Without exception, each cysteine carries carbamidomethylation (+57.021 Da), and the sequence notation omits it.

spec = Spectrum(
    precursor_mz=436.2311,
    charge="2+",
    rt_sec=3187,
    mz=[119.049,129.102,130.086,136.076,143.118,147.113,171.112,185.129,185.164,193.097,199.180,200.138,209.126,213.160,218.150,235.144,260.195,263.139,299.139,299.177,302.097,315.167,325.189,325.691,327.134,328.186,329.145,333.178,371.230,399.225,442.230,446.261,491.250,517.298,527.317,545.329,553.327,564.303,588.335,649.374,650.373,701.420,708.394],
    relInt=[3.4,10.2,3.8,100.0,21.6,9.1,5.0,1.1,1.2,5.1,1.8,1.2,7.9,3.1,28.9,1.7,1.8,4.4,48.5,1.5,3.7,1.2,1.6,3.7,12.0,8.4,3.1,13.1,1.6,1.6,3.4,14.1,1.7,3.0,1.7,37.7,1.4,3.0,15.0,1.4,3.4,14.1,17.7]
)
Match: YYVLDAK
Certainty: 99%
Formula: C42H62N8O12
Calculated monoisotopic mass: 870.4487 Da
Precursor error: -1.2 ppm
Intensity explained: 75%
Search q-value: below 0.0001
Protein match: Fructosamine deglycase (BSQ50_11620, A0A3Q8D1D1)
Protein positions: 265-271
Organism: Liquorilactobacillus nagelii
Measured neutral mass: 870.448 Da
Stretches of unproven order: none
Identified fragments: 129.102 = y1-H2O; 130.086 = y1-NH3; 136.076 = imm Y; 147.113 = y1; 185.164 = int(VL-CO); 200.138 = y2-H2O; 213.160 = int(VL); 218.150 = y2; 235.144 = int(YV-CO); 263.139 = int(YV); 299.139 = a2; 315.167 = y3-H2O; 327.134 = b2; 328.186 = int(VLD); 333.178 = y3; 399.225 = int(VLDA); 446.261 = y4; 491.250 = int(YVLD); 527.317 = y5-H2O; 545.329 = y5; 708.394 = y6

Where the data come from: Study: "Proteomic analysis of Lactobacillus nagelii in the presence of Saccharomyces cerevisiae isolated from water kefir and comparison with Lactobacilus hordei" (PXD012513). The sample: organism: Liquorilactobacillus hordei; strain: TMW 1.1822; material: whole culture cells; treatment: none (single culture); time: 10 hour; medium: water kefir medium. Cleavage enzyme: trypsin. Spectra were acquired by HCD fragmentation; the instrument was Q Exactive HF.